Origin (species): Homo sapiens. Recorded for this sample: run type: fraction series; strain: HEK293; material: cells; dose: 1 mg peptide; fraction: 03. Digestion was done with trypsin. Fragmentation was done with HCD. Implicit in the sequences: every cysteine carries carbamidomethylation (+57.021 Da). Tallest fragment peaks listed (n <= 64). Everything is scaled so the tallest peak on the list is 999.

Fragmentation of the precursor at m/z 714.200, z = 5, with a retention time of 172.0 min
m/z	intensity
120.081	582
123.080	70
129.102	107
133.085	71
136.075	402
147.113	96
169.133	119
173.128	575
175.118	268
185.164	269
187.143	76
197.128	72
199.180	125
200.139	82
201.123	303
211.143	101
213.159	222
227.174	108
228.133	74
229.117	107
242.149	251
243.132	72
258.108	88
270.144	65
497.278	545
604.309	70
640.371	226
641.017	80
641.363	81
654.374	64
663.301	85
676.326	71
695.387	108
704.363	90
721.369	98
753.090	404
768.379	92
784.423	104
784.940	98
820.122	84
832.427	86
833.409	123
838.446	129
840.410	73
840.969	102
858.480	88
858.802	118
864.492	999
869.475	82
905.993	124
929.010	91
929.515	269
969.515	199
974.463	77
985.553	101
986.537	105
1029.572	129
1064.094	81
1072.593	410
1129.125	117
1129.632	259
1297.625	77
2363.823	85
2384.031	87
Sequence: VLQEGLLQLDSILSSLEPLHRPIESPGGSVLLR as its M+1 isotope
P(correct): 0.70
Other candidates: VLQEGLLQ(deam)LDSILSSLEPLHRPIESPGGSVLLR (0.15)
Deamidation and a 13C precursor both add about 1 Da.
Annotation under the best match: 175.118 = y1; 864.492 = y16++; 929.010 = y17++; 985.553 = y18++; 1072.593 = y20++; 1129.125 = y21++; 753.090 = y21+++; 213.159 = b2; 640.371 = b6; 1064.094 = y20-NH3++; 185.164 = a2; 929.515 = y17++ iso1; 1129.632 = y21++ iso1